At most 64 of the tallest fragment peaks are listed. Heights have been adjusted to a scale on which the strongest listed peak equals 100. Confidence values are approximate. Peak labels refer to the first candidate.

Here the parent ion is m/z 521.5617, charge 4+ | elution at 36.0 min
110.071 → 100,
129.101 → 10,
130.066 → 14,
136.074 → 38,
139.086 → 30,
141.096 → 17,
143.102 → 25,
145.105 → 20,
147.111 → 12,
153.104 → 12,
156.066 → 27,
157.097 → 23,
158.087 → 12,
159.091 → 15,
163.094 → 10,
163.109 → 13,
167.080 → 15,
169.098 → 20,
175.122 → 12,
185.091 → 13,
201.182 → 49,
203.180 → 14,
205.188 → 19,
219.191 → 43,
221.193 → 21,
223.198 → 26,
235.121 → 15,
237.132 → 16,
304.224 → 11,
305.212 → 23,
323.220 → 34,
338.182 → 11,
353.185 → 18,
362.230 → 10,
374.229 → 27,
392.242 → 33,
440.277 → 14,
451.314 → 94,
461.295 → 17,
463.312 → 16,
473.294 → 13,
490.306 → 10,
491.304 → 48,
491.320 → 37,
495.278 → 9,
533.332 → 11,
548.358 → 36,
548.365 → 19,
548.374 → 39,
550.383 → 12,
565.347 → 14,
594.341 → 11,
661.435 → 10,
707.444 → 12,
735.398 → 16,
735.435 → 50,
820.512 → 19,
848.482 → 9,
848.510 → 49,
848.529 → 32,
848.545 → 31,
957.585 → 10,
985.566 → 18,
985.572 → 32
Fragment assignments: 110.071 is H immonium; 305.212 is cleaved tag; 392.242 is b1; 451.314 is y1; 463.312 is a2; 473.294 is b2-18; 491.304 is y7-18^2; 491.320 is b2; 548.374 is y2; 594.341 is int. PFIHV; 735.435 is b4; 848.510 is b5; 985.572 is b6
Interpretation: (+304.21)-SVPFIHVPSPAVPK(+304.21)
Confidence in the match: 0.99
PTMs: an iTRAQ 8-plex tag on the N-terminus and an iTRAQ 8-plex tag on K14
Monoisotopic mass: 2082.2451 Da
Mass error: -13.1 ppm
Intensity explained: 36%
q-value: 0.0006
Source protein: Calponin-homology (CH) domain-containing protein (LRCH4, A0ABI7W8N1)
Residues: 592-605
Organism: Felis catus

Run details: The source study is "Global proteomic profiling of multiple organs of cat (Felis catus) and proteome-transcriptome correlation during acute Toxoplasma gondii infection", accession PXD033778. Taxonomy: Felis catus. Conditions of this sample: time: 7 days post-infection. Peptides were generated by digestion with trypsin. Instrument used: TripleTOF 5600.